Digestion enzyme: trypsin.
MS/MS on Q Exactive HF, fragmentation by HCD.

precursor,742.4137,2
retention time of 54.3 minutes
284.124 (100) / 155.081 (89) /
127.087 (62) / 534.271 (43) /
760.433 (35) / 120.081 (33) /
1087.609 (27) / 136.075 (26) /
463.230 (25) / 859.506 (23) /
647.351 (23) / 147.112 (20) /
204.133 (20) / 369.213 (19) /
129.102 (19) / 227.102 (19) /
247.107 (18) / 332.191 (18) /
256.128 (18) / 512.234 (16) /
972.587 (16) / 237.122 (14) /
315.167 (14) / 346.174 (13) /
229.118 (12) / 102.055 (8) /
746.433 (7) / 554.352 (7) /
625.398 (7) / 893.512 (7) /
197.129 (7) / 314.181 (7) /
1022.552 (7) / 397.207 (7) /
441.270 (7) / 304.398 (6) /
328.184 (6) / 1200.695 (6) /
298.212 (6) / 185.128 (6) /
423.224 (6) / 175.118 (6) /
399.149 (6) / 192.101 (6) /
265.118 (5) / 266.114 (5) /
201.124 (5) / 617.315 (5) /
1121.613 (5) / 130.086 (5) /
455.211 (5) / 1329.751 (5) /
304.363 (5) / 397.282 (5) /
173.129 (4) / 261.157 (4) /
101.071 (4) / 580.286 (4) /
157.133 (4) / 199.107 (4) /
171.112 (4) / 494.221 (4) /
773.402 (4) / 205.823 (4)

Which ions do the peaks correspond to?
147.11 y1 +K; 204.13 y2 +G; 332.19 y3 +Q; 463.23 y4 +M; 534.27 y5 +A; 647.35 y6 +L; 760.43 y7 +L; 859.51 y8 +V; 972.59 y9 +L; 1087.61 y10 +D; 1200.70 y11 +I; 1329.75 y12 +E; 155.08 b2 +GP; 284.12 b3 +E; 397.21 b4 +I; 512.23 b5 +D; 129.10 y1-18; 130.09 y1-17; 314.18 y3-18; 315.17 y3-17; 266.11 b3-18; 494.22 b5-18; 127.09 a2; 256.13 a3; 369.21 a4; 157.13 LA-28 internal; 185.13 LA internal; 199.11 PE-28 internal; 201.12 ID-28 internal; 227.10 PE internal; 229.12 ID internal; 298.21 LLA internal; 328.18 DLV internal; 397.28 VLLA internal; 441.27 IDLV internal; 455.21 PEID internal; 101.07 immonium Q; 102.06 immonium E

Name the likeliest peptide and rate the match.
#1 GPEIDLVLLAMQGK: almost certain, 99%

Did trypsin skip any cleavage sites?
No, none.